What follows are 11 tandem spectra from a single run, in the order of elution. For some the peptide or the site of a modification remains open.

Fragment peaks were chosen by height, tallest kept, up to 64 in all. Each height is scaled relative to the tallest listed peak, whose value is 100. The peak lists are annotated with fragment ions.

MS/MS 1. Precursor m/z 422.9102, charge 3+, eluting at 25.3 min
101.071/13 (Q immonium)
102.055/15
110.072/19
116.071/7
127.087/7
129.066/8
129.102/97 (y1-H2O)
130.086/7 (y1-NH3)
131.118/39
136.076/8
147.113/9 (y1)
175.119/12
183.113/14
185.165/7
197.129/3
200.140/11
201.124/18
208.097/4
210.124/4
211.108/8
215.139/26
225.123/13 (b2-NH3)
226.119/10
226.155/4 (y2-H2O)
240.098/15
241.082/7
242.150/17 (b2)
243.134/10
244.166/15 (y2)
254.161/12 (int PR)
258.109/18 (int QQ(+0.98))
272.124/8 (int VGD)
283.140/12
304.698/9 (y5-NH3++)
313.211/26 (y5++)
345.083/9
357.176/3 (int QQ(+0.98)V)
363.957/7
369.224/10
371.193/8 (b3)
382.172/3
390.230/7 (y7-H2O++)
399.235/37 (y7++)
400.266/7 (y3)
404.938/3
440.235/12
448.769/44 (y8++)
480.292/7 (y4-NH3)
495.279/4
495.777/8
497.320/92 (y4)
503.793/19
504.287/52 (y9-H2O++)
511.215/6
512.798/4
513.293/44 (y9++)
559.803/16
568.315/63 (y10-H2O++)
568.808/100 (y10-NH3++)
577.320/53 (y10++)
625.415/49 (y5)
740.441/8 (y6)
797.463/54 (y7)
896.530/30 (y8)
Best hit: LQQ(+0.98)VGDKPRPK
Probability: 98%
PTMs: deamidation on Q3 | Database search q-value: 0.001

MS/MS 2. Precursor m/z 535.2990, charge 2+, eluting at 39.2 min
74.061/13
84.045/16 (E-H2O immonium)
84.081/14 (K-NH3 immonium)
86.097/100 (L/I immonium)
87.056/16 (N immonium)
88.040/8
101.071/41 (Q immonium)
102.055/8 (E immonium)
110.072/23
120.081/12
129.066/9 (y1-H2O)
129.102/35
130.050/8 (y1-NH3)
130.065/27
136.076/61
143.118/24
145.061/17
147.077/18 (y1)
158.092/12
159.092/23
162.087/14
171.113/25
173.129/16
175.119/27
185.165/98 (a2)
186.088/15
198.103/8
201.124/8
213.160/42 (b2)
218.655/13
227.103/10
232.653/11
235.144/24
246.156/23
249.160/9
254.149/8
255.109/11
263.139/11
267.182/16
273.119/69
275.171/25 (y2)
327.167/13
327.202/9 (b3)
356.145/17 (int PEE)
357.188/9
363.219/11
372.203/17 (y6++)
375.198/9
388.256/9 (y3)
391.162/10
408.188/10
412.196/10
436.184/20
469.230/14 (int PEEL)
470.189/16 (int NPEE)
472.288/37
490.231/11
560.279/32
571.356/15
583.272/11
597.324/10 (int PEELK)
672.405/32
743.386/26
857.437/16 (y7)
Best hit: LVNPEELKQ
Probability: 65%

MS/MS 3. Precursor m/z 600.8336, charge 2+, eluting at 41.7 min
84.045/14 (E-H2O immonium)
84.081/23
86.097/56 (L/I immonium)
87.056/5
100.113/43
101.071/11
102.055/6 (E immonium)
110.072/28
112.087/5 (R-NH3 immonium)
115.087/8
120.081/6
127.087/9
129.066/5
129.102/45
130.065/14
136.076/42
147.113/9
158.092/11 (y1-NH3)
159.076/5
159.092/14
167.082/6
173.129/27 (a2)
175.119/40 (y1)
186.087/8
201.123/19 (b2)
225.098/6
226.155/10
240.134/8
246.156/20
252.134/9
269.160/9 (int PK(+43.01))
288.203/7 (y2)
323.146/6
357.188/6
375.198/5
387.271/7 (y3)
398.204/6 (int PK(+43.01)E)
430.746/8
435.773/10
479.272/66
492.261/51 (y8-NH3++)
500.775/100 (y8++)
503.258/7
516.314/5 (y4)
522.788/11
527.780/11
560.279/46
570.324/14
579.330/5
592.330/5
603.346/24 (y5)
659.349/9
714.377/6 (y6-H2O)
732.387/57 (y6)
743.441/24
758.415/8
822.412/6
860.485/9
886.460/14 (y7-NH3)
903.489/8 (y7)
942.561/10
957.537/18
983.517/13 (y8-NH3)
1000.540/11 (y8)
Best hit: LSPK(+43.01)ESEVLR
Probability: 85%
PTMs: carbamylation on K4 | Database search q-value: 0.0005

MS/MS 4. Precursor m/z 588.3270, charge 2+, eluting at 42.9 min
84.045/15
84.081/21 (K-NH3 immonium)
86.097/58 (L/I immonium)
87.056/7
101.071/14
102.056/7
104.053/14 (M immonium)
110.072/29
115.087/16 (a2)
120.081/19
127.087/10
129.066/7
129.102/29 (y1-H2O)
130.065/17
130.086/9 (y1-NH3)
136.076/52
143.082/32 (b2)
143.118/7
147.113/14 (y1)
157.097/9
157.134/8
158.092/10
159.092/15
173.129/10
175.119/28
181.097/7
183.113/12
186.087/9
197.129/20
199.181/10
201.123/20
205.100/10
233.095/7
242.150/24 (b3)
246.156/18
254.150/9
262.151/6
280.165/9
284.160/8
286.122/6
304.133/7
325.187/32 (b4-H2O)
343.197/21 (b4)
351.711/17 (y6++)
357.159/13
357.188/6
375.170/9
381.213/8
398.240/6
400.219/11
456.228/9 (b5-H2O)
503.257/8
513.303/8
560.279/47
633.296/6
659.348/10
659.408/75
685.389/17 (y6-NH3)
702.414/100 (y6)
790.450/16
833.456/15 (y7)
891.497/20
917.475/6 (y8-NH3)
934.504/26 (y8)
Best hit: AAVTMPSSK(+43.01)LK
Probability: 90%
PTMs: carbamylation on K9 | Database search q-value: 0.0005

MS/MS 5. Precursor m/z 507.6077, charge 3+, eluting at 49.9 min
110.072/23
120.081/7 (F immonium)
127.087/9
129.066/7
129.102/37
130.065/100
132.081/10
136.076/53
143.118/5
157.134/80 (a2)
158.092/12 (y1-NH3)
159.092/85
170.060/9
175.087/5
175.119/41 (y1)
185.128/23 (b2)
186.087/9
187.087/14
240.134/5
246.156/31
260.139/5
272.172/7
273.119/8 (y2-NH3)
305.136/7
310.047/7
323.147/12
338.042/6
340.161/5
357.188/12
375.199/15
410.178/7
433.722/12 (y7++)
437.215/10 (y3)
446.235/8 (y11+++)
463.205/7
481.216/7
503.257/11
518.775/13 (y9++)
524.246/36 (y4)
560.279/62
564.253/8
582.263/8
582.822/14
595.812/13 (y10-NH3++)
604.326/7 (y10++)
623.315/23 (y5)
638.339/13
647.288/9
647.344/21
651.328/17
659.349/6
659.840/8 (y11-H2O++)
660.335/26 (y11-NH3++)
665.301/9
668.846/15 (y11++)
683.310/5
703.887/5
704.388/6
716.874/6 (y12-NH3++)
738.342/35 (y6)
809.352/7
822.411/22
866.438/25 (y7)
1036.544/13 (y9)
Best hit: ALEK(+43.01)GIKDVSFDR
Probability: 85%
PTMs: carbamylation on K4 | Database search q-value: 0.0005

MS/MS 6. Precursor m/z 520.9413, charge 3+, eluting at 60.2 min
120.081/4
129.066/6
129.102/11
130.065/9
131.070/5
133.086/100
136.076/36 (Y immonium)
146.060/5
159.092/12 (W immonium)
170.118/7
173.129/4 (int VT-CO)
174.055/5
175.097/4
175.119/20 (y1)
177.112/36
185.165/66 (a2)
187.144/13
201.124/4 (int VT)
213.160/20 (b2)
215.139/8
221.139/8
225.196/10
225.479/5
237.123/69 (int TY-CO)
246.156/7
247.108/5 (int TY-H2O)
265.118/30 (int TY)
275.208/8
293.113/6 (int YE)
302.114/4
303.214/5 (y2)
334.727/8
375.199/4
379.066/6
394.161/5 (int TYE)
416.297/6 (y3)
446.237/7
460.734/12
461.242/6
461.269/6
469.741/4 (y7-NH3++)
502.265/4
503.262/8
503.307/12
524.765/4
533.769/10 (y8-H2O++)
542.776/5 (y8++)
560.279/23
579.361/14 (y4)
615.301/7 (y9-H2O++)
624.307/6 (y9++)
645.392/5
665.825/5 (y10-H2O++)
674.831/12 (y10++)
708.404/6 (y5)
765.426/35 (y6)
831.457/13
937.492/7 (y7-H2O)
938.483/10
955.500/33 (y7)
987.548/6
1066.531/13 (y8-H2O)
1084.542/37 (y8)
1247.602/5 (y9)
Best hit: IVTYEW(+3.99)GEYLKR
Probability: 90%
PTMs: oxidation to kynurenine on W6 | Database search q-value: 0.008

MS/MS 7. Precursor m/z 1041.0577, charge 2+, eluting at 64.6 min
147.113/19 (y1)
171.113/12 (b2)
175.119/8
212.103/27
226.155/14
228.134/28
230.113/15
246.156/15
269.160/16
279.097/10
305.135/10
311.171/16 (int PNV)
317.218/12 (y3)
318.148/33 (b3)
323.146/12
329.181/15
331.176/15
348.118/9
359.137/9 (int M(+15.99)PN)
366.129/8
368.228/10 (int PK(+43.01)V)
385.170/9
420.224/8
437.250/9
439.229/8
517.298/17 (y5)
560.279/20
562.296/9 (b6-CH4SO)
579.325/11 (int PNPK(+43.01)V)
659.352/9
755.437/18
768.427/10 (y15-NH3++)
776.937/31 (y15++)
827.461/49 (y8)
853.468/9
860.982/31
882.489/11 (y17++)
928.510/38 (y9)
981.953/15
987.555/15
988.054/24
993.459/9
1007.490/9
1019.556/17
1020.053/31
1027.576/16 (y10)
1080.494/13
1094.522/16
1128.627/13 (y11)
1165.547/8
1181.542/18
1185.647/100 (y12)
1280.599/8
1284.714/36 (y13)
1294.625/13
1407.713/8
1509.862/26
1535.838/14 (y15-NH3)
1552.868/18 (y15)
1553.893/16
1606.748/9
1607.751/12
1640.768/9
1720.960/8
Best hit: GLM(+15.99)PNPK(+43.01)VGTVTPNVAEAVK
Probability: 90%
PTMs: oxidation on M3 and carbamylation on K7 | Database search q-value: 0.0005

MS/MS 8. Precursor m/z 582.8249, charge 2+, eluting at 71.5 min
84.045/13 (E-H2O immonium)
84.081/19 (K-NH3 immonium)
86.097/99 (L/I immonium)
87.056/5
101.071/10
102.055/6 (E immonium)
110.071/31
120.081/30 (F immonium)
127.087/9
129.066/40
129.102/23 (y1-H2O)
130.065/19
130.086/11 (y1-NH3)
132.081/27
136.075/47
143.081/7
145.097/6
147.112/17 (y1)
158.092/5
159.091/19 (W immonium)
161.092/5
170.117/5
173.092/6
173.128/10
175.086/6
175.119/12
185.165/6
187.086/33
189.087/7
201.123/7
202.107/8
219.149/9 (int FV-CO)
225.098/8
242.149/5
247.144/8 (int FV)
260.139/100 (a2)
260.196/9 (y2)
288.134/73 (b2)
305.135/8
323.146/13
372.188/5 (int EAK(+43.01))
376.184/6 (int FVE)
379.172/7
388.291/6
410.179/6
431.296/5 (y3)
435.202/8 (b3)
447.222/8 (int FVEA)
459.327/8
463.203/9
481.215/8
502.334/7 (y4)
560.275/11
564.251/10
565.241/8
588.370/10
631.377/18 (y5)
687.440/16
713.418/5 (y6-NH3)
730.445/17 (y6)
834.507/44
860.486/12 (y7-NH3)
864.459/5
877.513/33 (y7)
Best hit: TWFVEAK(+43.01)LK
Probability: 90%
PTMs: carbamylation on K7 | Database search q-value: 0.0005

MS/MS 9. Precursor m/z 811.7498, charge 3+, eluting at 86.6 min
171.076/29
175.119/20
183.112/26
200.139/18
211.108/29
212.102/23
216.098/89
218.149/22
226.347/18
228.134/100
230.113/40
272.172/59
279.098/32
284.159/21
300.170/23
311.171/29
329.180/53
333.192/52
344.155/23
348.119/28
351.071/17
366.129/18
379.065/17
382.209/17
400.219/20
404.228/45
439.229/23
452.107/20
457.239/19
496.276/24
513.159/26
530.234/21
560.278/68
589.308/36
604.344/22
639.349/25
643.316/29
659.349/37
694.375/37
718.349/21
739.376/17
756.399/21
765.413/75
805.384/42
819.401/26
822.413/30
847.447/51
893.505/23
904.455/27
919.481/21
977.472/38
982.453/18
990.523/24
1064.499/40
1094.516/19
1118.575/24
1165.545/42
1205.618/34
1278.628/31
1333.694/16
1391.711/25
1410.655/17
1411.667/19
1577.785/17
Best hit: unassigned

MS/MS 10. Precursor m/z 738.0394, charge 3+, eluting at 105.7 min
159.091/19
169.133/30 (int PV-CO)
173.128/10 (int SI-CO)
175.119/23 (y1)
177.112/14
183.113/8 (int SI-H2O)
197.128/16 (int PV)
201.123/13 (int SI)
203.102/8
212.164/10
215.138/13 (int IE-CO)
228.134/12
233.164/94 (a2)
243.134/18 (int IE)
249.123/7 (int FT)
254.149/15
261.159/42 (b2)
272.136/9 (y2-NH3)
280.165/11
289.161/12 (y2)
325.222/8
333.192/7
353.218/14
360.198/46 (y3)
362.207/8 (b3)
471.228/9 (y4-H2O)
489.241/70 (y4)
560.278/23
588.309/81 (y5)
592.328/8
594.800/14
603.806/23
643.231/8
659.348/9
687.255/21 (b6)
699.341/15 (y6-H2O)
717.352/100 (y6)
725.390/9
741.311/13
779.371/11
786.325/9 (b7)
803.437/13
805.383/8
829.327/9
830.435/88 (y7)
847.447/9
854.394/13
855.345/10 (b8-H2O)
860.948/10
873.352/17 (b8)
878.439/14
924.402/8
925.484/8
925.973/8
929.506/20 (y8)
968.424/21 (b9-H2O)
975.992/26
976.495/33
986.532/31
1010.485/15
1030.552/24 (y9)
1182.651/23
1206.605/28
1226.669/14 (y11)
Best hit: IFTEDGVSIPVTVIEVEANR, carrying an aluminium ion in place of three protons (+23.958 Da) at an undetermined site
Probability: 90%

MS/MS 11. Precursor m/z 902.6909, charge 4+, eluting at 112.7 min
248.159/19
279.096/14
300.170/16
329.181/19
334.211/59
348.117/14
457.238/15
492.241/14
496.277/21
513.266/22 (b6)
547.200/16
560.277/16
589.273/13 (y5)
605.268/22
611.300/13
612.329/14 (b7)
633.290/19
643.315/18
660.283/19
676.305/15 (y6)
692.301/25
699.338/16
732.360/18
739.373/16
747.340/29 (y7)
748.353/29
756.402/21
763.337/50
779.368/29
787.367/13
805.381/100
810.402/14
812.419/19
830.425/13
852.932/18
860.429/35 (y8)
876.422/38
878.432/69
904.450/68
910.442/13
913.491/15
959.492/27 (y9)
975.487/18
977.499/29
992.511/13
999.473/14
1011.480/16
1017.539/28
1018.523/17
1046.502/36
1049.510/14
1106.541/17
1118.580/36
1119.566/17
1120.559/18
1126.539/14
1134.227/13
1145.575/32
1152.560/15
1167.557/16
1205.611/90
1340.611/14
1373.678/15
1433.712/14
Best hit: AAGAELVGMEDLAEQIKKGEMN(+0.98)FDVVIASPDAMR at M+1
Probability: 40%
Other possibilities: AAGAELVGMEDLAEQIKKGEMNFDVVIASPDAMR at M+2, 10%; AAGAELVGMEDLAEQ(+0.98)IKKGEMNFDVVIASPDAMR at M+1, 10%
Deamidation and a 13C precursor both add about 1 Da.

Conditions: The proteins were cleaved with trypsin. MS/MS on Q Exactive HF, fragmentation by HCD.